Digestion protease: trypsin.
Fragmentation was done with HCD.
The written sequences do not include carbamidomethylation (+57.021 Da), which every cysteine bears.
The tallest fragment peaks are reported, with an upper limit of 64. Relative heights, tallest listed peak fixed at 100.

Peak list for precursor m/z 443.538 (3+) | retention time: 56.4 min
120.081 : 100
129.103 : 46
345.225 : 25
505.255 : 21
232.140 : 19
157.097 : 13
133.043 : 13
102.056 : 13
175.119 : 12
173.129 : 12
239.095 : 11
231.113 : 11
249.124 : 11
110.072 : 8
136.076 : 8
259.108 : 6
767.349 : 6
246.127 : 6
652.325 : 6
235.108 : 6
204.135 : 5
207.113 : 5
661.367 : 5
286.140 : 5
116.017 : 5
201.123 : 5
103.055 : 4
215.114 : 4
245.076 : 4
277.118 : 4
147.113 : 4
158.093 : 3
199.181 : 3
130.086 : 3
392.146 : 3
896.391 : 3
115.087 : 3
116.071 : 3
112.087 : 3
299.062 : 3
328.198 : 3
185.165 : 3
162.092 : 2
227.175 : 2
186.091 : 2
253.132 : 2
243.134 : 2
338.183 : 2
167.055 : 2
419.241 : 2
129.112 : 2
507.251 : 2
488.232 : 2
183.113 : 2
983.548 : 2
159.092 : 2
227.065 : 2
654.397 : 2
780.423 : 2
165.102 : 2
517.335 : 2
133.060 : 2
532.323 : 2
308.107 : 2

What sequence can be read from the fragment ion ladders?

Precursor m/z 443.538, charge 3+, neutral mass 1327.592 Da.

y-ion series, C-terminus onward, starting at 19.018 (water plus a proton):
y1 175.119: +156.101 = R
y2 232.140: +57.021 = G
y3 345.225: +113.085 = L/I
y4 505.255: +160.030 = C(+57.02)
y5 652.325: +147.070 = F
y6 767.349: +115.024 = D
y7 896.391: +129.042 = E
From the final y ion to the whole peptide (MH+): 432.21 = a gap of unknown composition

b ladder, read from the N-terminal end, beginning with a proton (1.007):
b(n) 157.097: +156.090 = tentatively R, or G + V, order unknown
b(n) 286.140: +129.043 = E

Between the cleavages of b 286.140 and y 896.391, by the precursor mass: 147.08 = F

Reading, N- to C-terminus: [156.090 Da]EFEDFCLGR (unresolved stretches are given as masses). L = Leu or Ile.

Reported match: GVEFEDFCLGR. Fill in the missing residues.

156.090 = GV (calculated 156.090)
Total: 1327.587 Da calculated, 1327.592 Da from the precursor.

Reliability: 99%
Identified fragments: Imm-E (102.056) | Imm-R-NH3 (112.087) | Imm-F (120.081) | a2 (129.103) | Imm-R (129.112) | Imm-C(cam) (133.043) | b2 (157.097) | y1-NH3 (158.093) | y1 (175.119) | y2-NH3 (215.114) | internal ED-H2O (227.065) | y2 (232.140) | internal ED (245.076) | internal EF-CO (249.124) | y4++ (253.132) | internal EF-H2O (259.108) | internal EF (277.118) | b3 (286.140) | internal FC (308.107) | y3-NH3 (328.198) | y3 (345.225) | internal FED (392.146) | y4-NH3 (488.232) | y4 (505.255) | y5 (652.325) | y6 (767.349) | y7 (896.391)